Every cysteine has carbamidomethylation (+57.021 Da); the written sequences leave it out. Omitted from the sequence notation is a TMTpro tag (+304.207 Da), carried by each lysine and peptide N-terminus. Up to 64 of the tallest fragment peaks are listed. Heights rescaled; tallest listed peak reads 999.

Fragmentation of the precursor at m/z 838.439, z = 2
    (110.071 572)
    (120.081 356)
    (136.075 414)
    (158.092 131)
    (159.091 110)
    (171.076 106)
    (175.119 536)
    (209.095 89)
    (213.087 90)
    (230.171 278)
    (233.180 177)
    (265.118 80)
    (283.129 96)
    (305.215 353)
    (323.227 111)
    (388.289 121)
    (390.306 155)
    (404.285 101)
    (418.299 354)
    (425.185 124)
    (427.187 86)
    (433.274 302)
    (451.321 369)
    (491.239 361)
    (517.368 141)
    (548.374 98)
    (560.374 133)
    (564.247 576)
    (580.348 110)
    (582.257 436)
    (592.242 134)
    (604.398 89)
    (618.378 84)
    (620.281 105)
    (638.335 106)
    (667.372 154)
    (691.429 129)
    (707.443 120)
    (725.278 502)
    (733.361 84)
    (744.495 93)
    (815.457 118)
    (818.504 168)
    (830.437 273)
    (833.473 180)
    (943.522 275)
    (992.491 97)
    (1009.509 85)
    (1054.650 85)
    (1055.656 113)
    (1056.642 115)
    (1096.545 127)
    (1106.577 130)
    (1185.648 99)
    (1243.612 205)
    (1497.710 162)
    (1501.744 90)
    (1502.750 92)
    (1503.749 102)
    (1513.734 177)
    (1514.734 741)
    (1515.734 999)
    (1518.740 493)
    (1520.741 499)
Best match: QFSYLIENMAR (prob. 90%)
PTMs: only the fixed ones; Molecular formula: C69[13C]7H119N17[15N]2O21S; Matched intensity: 28%; Bond coverage: 8 of 10; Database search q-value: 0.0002; Protein match: Small ribosomal subunit protein uS2m (MRPS2, Q9Y399); Residues: 150-160; Protein's organism: Homo sapiens; Neutral mass: 1674.863 Da; Residues whose order the peaks leave open: N8-A10
Fragment annotation: 175.119 y1 | 136.075 imm(Y) | 491.239 y4 | 120.081 imm(F) | 305.215 tag ion | 433.274 b1 | 943.522 b5 | 830.437 b4 | 1243.612 y10 | 667.372 b3 | 158.092 y1-NH3 | 1096.545 y9 | 620.281 y5 | 1185.648 b7 | 992.491 y8-NH3 | 1009.509 y8 | 733.361 y6

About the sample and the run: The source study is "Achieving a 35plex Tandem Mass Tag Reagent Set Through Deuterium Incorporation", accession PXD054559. The sample was taken from Homo sapiens. Sample conditions: material: cells. The protein sample was treated with trypsin for digestion. The technique used to fragment the peptides was HCD.